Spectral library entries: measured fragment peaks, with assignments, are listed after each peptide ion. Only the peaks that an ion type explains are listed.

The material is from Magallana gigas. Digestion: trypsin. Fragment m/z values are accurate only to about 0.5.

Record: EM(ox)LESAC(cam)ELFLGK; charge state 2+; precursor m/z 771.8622
317.3	19% (y3)
372.3	33% (b3-18)
464.3	53% (y4)
577.4	23% (y5)
588.3	12% (b5-18)
659.4	12% (b6-18)
689.5	13% (y6-17)
706.4	24% (y6)
763.0	54% (parent-18^2)
866.5	59% (y7)
867.4	22% (y7 iso1)
937.4	58% (y8)
938.5	14% (y8 iso1)
966.5	15% (b8)
1006.5	14% (y9-18)
1024.5	100% (y9)
1025.5	34% (y9 iso1)
1153.6	39% (y10)
1154.6	15% (y10 iso1)
1266.7	29% (y11)
1321.5	21% (b11-18)
1322.7	15% (b11-18 iso1)
1339.7	16% (b11)
Probability correct: 0.99

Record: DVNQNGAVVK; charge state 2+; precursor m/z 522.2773
187.2	17% (a2)
215.2	13% (b2)
246.3	13% (y2)
329.3	5% (b3)
345.4	9% (y3)
415.3	100% (y8^2)
473.3	13% (y5)
513.4	88% (parent-18^2)
571.3	7% (b5)
587.4	30% (y6)
588.4	5% (y6 iso1)
682.3	4% (b7-17)
699.3	4% (b7)
715.4	17% (y7)
716.5	4% (y7 iso1)
781.4	9% (b8-17)
798.4	11% (b8)
799.4	3% (b8 iso1)
812.5	9% (y8-17)
829.4	63% (y8)
830.5	12% (y8 iso1)
880.4	9% (b9-17)
897.4	19% (b9)
898.4	6% (b9 iso1)
Probability correct: 0.99